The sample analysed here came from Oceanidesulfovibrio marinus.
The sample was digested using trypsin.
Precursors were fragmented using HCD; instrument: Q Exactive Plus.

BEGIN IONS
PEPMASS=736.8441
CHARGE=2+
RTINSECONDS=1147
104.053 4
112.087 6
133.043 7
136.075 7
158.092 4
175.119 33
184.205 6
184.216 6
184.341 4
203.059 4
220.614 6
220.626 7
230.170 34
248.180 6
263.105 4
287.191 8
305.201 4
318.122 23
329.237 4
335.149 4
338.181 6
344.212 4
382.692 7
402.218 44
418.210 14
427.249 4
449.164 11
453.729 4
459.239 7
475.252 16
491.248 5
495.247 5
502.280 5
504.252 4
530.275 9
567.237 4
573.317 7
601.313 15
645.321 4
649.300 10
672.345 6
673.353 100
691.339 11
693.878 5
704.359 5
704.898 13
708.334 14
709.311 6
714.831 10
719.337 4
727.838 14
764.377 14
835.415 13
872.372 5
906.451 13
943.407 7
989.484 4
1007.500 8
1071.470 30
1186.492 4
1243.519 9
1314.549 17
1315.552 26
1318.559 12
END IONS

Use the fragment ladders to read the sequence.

The 2+ precursor at m/z 736.8441 corresponds to a neutral mass of 1471.674 Da.

y ladder, starting at 19.018 for water plus a proton, read from the C-terminus:
y1 175.119: +156.101 = R
y2 335.149: +160.030 = C(+57.02)
y4 567.237: +232.088 = a gap that fits M + T (order open)
y6 709.311: +142.074 = perhaps A + A
y7 872.372: +163.061 = Y
y8 943.407: +71.035 = A
y 1071.470: +128.063 = a gap that fits Q, or A + G (order open)
y 1186.492: +115.022 = D
Remainder from the last y ion to MH+: 286.19 = G with the terminal +229.16

b ions in order from the N-terminus, measured from a proton (1.007):
b1 287.191: +286.184 = G with the terminal +229.16
b2 402.218: +115.027 = D
b3 459.239: +57.021 = G
b4 530.275: +71.036 = A
b5 601.313: +71.038 = A
b6 764.377: +163.064 = Y
b7 835.415: +71.038 = A
b8 906.451: +71.036 = A
b9 1007.500: +101.049 = T
Step from the final b ion to the whole peptide (MH+ - H2O): 447.17 = an unread stretch

b 1007.500 plus y 335.149 differs from the neutral mass plus two protons by 131.04 = M

The peptide comes out as [TMT6plex]-GDGAAYAATMC[Carbamidomethyl]R, calculated mass 1471.675 Da.

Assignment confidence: confident
Fragment annotation:
175.119 → y1+
335.149 → y2+
567.237 → y4+
709.311 → y6+
872.372 → y7+
943.407 → y8+
1071.470 → y10+
1186.492 → y11+
287.191 → b1+
402.218 → b2+
459.239 → b3+
530.275 → b4+
601.313 → b5+
764.377 → b6+
835.415 → b7+
906.451 → b8+
1007.500 → b9+
158.092 → y1-NH3+
318.122 → y2-NH3+
449.164 → y3-NH3+
989.484 → b9-H2O+
502.280 → a4+
573.317 → a5+
727.838 → precursor-H2O++
104.053 → Imm-M
112.087 → Imm-R-NH3
133.043 → Imm-C(cam)
136.075 → Imm-Y
230.170 → tag ion